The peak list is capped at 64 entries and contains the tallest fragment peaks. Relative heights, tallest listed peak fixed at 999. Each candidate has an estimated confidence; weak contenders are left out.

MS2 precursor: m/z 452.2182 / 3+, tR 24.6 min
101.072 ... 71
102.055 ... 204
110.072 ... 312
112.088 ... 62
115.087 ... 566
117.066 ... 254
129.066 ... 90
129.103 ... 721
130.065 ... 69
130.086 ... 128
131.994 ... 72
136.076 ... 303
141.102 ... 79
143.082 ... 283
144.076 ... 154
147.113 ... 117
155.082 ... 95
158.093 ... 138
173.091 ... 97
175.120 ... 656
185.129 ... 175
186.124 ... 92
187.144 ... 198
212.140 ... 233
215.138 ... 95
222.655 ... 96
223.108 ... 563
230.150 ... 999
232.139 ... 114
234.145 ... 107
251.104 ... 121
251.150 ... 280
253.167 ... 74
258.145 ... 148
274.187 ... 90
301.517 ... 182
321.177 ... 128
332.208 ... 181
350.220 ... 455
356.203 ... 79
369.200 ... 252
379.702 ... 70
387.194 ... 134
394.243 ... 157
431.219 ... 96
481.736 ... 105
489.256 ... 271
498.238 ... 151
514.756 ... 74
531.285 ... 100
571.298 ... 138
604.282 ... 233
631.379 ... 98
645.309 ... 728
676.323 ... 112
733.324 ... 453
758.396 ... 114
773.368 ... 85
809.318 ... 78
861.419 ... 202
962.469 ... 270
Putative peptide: AASYTKEDWQR
Match probability: 0.99
Could also be: none
PTMs: none
Elemental formula: C59H87N17O20
Precursor mass error: +1.1 ppm
Bonds covered: 7 of 10
Protein match: MerR family transcriptional regulator (OGH68_20370, A0ABY6ICW9)
Position in protein: 152-162
Protein's organism: Streptomyces peucetius
Fragment annotation: y1 175.120 | a2 115.087 | y5 733.324 | Imm-Y 136.076 | b2 143.082 | y3 489.256 | y7 962.469 | y4 604.282 | Imm-E 102.055 | y6 861.419 | y1-NH3 158.093 | y7++ 481.736 | Imm-Q 101.072 | Imm-R-NH3 112.088

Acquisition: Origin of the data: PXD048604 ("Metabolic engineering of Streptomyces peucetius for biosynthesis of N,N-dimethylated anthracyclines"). The sample was sourced from Streptomyces peucetius subsp. caesius. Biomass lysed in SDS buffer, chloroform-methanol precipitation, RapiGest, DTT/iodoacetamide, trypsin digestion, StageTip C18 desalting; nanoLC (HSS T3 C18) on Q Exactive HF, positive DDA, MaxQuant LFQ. Enzyme used for proteolysis: trypsin. MS instrument: Q Exactive HF | fragmentation: HCD.